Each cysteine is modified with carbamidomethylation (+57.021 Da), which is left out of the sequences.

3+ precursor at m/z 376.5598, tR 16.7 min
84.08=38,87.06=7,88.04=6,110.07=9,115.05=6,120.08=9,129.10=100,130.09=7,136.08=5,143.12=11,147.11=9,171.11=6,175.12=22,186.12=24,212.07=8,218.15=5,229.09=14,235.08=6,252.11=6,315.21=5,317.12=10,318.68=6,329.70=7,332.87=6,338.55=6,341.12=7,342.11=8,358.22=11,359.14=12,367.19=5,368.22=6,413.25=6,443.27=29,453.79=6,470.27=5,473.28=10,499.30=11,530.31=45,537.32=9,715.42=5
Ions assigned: {"y1": 175.12, "y10+++": 338.55, "b4": 499.30, "a1": 87.06}
Suggested sequence: NLTR[Methyl]IGGLGGR
Certainty: about even
Other possibilities: NLTRIGGLGGR[Methyl] (less likely); NNLRILTQR (less likely)
Measured neutral mass: 1126.658 Da

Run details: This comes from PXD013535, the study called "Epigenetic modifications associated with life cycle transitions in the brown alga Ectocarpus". Species of origin: Ectocarpus siliculosus. The sample: strain: Ec32; material: histones from isolated nuclei; extract: acid-extracted histones, SDS-PAGE gel band, protease digest. The proteins were cleaved with trypsin. Mass spectrometer Q Exactive HF-X, fragmentation HCD.